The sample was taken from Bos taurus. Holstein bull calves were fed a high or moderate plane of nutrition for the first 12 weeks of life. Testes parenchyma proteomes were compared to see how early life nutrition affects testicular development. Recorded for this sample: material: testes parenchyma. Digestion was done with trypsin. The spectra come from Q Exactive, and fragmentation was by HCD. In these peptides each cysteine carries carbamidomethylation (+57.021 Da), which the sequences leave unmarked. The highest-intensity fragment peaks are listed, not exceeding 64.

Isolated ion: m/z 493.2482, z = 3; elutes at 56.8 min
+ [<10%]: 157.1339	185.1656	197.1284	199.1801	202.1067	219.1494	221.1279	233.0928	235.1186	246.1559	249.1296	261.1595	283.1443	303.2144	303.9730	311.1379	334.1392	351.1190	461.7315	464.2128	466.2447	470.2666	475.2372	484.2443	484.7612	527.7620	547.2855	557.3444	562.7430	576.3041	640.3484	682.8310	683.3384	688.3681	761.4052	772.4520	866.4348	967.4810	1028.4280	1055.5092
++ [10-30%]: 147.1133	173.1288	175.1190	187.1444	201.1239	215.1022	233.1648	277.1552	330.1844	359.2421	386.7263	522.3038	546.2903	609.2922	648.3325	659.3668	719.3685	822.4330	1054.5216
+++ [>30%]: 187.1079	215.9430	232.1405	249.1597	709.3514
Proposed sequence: LFYSTFATEDRK - 99%
Mods: none | Monoisotopic mass: 1476.7249 Da | Error: -1.4 ppm | Explained intensity: 19% | Backbone bonds with an ion: 10 of 11 | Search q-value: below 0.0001 | Neutral mass: 1476.723 Da
Matched peaks:
| m/z | ion |
|---|---|
| 147.11 | y1+ |
| 303.21 | y2+ |
| 547.29 | y4+ |
| 648.33 | y5+ |
| 719.37 | y6+ |
| 866.43 | y7+ |
| 967.48 | y8+ |
| 484.24 | y8++ |
| 1054.52 | y9+ |
| 527.76 | y9++ |
| 609.29 | y10++ |
| 682.83 | y11++ |
| 261.16 | b2+ |
| 475.24 | y8-H2O++ |
| 233.16 | a2+ |
| 683.34 | y11++ isotope |